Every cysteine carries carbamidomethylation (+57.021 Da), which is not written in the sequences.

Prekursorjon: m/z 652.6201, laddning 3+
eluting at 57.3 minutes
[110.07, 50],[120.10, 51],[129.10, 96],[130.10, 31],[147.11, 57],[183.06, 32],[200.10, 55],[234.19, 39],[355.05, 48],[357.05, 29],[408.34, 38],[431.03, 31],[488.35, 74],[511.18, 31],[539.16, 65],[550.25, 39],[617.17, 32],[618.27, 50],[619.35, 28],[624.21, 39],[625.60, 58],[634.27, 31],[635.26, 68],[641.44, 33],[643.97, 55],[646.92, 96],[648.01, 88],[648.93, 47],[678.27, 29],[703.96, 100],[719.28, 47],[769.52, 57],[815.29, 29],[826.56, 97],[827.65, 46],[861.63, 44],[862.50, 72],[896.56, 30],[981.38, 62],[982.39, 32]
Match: RAETFGGFDCHQMNASK
Chance of being right: 0.99
Modifications: only the fixed ones | Calculated monoisotopic mass: 1954.8414 Da | Error: -1.5 ppm | Cleavages seen: 10 of 16 | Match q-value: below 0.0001 | Organism: Mus musculus | Measured neutral mass: 1954.838 Da | Residues whose order the peaks leave open: R1-E3, T4-G7, F8-D9
Peak annotations:
147.11	y1
234.19	y2
550.25	y5
678.27	y6
815.29	y7
408.34	y7 2+
488.35	y8 2+
357.05	b3
719.28	b7
981.38	b9
703.96	b12 2+
769.52	b13 2+
826.56	b14 2+
861.63	b15 2+
200.10	a2
129.10	a1 or y1-H2O
646.92	prec-H2O 3+
110.07	imm(H)
120.10	imm(F)
982.39	b9 isotope

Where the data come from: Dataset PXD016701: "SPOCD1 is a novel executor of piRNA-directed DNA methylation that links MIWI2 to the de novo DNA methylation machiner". The biological source of the sample is Mus musculus. The sample: material: foetal testis; time: embryonic day 16.5; genotype: Spocd1 HA-tagged (Spocd1HA/+); treatment: benzonase; extract: anti-HA immunoprecipitation. The protein sample was treated with trypsin for digestion. Tandem mass spectra were obtained on Orbitrap Fusion Lumos by means of HCD fragmentation. MS2 resolution: low (0.5 m/z tolerance).